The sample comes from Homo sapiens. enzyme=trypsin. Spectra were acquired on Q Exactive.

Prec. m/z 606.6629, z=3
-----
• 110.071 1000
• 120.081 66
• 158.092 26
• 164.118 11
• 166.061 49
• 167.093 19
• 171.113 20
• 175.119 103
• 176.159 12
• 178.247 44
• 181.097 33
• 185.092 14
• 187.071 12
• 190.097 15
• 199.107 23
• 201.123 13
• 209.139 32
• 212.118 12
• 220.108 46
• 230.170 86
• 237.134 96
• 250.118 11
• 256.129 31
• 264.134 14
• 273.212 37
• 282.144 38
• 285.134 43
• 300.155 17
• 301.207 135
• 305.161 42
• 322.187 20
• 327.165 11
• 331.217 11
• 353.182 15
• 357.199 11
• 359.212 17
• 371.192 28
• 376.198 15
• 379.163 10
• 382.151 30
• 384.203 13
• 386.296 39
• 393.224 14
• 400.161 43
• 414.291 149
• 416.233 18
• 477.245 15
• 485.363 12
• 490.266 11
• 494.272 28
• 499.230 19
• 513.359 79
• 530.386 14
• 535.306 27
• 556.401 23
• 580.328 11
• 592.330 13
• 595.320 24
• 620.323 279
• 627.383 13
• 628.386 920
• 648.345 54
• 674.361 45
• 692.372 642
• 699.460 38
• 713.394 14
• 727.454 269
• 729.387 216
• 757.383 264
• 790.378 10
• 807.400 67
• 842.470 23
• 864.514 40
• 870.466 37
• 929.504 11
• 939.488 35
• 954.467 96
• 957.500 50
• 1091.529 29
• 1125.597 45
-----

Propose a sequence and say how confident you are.
[+229.1629]-AIVDVHFDPTTAFR
Est. probability: 99%
Next best: none

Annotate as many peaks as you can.
110.071 H immonium | 120.081 F immonium | 158.092 y1-NH3 | 171.113 int PT-CO | 175.119 y1 | 181.097 int PT-H2O | 199.107 int PT | 209.139 int VH-CO | 230.170 tag ion | 237.134 int VH | 273.212 a1 | 282.144 int PTT-H2O | 285.134 int HF | 300.155 int PTT | 301.207 b1 | 305.161 y2-NH3 | 322.187 y2 | 371.192 int PTTA | 376.198 y3-NH3 | 384.203 int VHF | 386.296 a2 | 393.224 y3 | 400.161 int HFD | 414.291 b2 | 477.245 y4-NH3 | 485.363 a3 | 494.272 y4 | 499.230 int DVHF | 513.359 b3 | 595.320 y5 | 628.386 b4 | 674.361 y6-H2O | 692.372 y6 | 699.460 a5 | 727.454 b5 | 790.378 y7-NH3 | 807.400 y7 | 864.514 b6 | 954.467 y8 | 1091.529 y9

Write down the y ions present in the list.
y1, y2, y3, y4, y5, y6, y7, y8 and y9.

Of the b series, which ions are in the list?
b1, b2, b3, b4, b5 and b6.

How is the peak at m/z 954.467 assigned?
m/z 954.467 is y8: the last 8 residues (FDPTTAFR), charge 1+.

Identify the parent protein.
Agrin (AGRN, O00468), residues 1202 to 1215.